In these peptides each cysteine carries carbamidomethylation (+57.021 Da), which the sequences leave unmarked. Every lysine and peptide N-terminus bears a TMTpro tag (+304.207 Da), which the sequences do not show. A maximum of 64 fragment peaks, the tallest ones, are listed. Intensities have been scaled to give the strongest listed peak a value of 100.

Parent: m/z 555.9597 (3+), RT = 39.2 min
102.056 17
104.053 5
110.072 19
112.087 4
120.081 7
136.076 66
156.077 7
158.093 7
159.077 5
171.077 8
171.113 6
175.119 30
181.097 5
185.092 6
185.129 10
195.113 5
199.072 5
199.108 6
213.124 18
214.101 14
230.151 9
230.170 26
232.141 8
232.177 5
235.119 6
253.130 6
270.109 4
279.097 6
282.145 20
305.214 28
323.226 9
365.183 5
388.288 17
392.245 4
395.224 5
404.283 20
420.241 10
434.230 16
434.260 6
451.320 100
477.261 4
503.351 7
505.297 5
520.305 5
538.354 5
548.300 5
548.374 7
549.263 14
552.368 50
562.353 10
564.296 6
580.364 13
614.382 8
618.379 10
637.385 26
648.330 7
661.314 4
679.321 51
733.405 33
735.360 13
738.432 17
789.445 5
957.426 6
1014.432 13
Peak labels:
* 175.119 = y1
* 549.263 = y5
* 648.330 = y6
* 735.360 = y7
* 404.283 = b1
* 503.351 = b2
* 618.379 = b3
* 733.405 = b4
* 158.093 = y1-NH3
* 112.087 = immonium R-NH3
* 305.214 = intact tag
Best match: VVDDPTSVDGTTR
How sure: very strong, 99%
Modifications: only the fixed ones
Chemical formula: C63[13C]7H117N17[15N]2O27
Error: +1.9 ppm
Share of listed intensity explained: 20%
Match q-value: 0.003
Residues the ladder does not order: P5-T6, D9-T12

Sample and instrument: The origin of the sample is Arabidopsis thaliana. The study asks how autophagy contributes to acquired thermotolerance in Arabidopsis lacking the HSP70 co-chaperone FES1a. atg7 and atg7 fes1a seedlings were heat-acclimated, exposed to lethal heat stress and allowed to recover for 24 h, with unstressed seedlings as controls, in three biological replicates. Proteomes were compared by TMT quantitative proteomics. Sample conditions: material: seedlings; medium: MS solid medium. Digestion protease: trypsin. Mass spectrometer: Q Exactive HF. Fragmentation method: HCD.